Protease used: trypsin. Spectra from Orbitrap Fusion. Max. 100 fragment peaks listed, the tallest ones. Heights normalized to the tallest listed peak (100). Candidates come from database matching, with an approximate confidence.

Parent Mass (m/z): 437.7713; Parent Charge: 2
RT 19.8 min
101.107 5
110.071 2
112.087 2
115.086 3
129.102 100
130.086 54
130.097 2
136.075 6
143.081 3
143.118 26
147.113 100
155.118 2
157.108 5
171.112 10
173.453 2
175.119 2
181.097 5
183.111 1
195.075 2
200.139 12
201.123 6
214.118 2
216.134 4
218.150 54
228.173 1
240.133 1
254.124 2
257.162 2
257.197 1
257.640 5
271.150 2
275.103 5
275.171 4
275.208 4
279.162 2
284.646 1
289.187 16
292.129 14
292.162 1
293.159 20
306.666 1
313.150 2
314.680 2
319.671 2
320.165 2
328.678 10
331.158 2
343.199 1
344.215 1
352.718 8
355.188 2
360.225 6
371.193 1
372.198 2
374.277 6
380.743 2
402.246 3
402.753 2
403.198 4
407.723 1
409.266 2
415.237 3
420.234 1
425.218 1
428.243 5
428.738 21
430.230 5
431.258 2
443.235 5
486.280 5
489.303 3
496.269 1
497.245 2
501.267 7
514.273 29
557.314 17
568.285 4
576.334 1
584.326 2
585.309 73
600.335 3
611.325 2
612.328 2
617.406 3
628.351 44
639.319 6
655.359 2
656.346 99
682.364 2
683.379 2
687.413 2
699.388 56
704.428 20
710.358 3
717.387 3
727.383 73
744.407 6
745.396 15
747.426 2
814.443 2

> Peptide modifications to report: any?
No modifications to list.

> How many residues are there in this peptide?
Its length is 8 residues.

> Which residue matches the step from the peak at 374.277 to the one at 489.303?
Gap: 115.026 | Match: aspartate (D) | Residue mass: 115.027

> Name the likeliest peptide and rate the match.
- AVSKDVKK (prob. 99%)

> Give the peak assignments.
147.11,y1 +K
275.21,y2 +K
374.28,y3 +V
489.30,y4 +D
704.43,y6 +SK
352.72,y6^2
171.11,b2 +AV
501.27,b5 +SKD
600.34,b6 +V
129.10,y1-18
130.09,y1-17
257.20,y2-18
240.13,b3-18
292.16,b6-17^2
143.12,a2
313.15,int SKD-18
331.16,int SKD
343.20,int KDV
430.23,int VSKD
101.11,K immonium
Likely interfering peptide: RNTAAAAAK (2+, m/z 437.25): y2 218.15, b2 271.15, y3 289.19, y4 360.23, b3 372.20, y5 431.26, b4 443.24, b5 514.27, b6 585.31, b7 656.35, y8 717.39, b8 727.38